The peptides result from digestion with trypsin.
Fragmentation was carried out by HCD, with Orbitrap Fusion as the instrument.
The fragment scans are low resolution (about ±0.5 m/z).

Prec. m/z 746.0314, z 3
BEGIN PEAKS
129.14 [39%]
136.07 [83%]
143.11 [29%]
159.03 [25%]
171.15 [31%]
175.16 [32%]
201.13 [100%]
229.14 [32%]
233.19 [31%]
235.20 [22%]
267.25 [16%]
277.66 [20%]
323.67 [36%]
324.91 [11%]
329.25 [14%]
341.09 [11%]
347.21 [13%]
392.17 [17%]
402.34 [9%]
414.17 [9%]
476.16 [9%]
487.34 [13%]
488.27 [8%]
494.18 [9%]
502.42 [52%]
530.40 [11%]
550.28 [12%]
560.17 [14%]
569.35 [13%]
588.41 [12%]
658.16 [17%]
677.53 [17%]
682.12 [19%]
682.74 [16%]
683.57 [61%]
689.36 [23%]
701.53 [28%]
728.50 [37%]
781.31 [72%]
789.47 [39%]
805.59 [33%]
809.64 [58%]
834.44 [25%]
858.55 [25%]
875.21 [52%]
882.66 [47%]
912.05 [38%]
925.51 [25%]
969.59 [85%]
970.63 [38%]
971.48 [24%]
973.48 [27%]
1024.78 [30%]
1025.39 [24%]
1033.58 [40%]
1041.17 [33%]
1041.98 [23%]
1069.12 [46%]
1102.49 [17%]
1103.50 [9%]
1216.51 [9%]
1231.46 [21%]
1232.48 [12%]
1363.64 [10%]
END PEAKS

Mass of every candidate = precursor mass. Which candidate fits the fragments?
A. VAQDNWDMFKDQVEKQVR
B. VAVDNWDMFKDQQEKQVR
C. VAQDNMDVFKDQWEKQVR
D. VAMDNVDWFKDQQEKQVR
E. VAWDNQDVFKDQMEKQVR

Answer: C
The number of matched b and y ions is 11 for A, 8 for B, 16 for C, 8 for D and 9 for E.

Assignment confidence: 99%
Peak labels: 143.11 a2 | 159.03 W immonium | 171.15 b2 | 175.16 y1 | 402.34 y3 | 414.17 b4 | 487.34 y7^2 | 530.40 y4 | 682.74 y10^2 | 689.36 y16^3 | 789.47 y12^2 or b13^2 | 912.05 y14^2 | 969.59 y15^2 | 973.48 y7 | 1033.58 y16^2 | 1069.12 y17^2 | 1216.51 y9 | 1363.64 y10